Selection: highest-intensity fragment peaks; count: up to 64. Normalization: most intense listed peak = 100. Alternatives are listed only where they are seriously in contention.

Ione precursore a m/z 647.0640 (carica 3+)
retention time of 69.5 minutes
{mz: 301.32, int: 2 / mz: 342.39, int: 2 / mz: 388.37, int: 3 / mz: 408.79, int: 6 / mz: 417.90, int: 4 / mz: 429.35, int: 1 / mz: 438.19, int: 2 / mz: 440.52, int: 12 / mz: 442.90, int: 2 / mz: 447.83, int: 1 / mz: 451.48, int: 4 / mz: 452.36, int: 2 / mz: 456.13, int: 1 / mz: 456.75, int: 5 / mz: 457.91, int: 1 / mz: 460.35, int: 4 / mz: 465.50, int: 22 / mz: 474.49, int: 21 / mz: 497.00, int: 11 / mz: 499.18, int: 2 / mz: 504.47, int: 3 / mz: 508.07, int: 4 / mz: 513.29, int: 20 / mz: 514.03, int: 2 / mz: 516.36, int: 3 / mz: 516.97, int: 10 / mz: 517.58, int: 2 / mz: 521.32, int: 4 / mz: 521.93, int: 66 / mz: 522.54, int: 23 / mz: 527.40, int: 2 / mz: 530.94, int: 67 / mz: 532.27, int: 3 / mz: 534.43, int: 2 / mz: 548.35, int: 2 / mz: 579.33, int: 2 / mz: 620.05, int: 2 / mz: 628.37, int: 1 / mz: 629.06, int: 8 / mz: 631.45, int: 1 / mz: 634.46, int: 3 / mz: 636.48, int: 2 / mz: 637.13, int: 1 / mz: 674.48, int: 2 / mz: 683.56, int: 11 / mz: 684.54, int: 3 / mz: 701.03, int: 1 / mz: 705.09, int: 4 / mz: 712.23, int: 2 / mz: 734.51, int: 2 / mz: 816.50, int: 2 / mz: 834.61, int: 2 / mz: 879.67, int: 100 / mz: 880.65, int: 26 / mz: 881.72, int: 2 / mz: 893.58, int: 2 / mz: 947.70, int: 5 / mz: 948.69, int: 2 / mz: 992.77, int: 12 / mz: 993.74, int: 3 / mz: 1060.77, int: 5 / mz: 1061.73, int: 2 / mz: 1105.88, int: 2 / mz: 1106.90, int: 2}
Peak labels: b5 2+ (417.90); y8 2+ (440.52); b6-H2O 2+ (465.50); b6 2+ (474.49); y9 2+ (497.00); b2-H2O (516.36); b7-H2O 2+ (521.93); b7 2+ (530.94); b2 (534.43); b9 2+ (629.06); y6 (683.56); y6 13C (684.54); y8 (879.67); y8 13C (880.65); b6 (947.70); b6 13C (948.69); y9 (992.77); y9 13C (993.74); b7 (1060.77); b7 13C (1061.73); y10 (1105.88); y10 13C (1106.90)
Plausible peptides:
  TK(+304.21)DGQILPVPNVVVR - high
Elemental formula: C81[13C]7H152N22[15N]2O24; Intensity explained: 73%; Backbone bonds with an ion: 5 of 14; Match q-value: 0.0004; Source protein: Protein RCC2 (RCC2, Q9P258); Residues: 319-333; Protein's organism: Homo sapiens; Observed mass: 1938.170 Da; Order not shown by the fragments: T1-K2, D3-Q5, P8-V9, P10-R15

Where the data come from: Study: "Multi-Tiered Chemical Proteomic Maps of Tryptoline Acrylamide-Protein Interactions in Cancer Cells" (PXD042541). Taxonomy: Homo sapiens. Protease for the digest: trypsin. Fragmentation by CID. Fragment tolerance: 0.5 m/z.